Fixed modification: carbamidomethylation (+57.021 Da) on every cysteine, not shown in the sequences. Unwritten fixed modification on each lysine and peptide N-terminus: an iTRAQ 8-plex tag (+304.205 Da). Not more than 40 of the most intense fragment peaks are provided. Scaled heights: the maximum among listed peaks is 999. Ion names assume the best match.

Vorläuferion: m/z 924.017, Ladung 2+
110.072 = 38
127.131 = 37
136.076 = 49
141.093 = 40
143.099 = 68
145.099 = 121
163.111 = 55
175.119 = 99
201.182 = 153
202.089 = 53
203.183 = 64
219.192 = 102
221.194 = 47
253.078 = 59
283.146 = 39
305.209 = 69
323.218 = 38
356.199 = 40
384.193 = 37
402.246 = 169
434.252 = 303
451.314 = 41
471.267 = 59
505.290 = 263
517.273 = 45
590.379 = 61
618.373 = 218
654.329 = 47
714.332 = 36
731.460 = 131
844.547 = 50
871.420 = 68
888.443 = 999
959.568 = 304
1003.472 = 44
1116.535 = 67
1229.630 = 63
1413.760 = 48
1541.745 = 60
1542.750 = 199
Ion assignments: 175.119 [y1 +R], 402.246 [y3 +NI], 517.273 [y4 +D], 654.329 [y5 +H], 888.443 [y7 +PH], 1003.472 [y8 +D], 1116.535 [y9 +L], 1229.630 [y10 +L], 1413.760 [y12 +AI], 434.252 [b1 +E], 505.290 [b2 +A], 618.373 [b3 +I], 731.460 [b4 +L], 844.547 [b5 +L], 959.568 [b6 +D], 871.420 [y7-NH3], 590.379 [a3], 714.332 [int PHHDNI], 110.072 [immonium H]
Call: EAILLDPHHDNIR
Confidence: 0.90
Other contenders: none
Theoretical neutral mass: 1846.0004 Da; Intensity explained: 68%; Bonds covered: 10 of 12; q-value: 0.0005; Source protein: Ribosomal protein L15 (C7M84_003377, A0A423TN92); Position in protein: 131-143; Observed mass: 1846.019 Da; Stretches of unproven order: P7-H8, N11-I12

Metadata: In terms of species, the sample is from Penaeus vannamei. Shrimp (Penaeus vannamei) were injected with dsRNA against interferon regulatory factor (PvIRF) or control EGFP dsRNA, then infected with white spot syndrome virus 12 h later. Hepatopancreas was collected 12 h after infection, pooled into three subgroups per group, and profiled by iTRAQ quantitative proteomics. Experimental condition: material: hepatopancreas; treatment: white spot syndrome virus infection; time: 12 h post infection. The peptides come from proteins digested with trypsin. Note that the instrument was Q Exactive HF.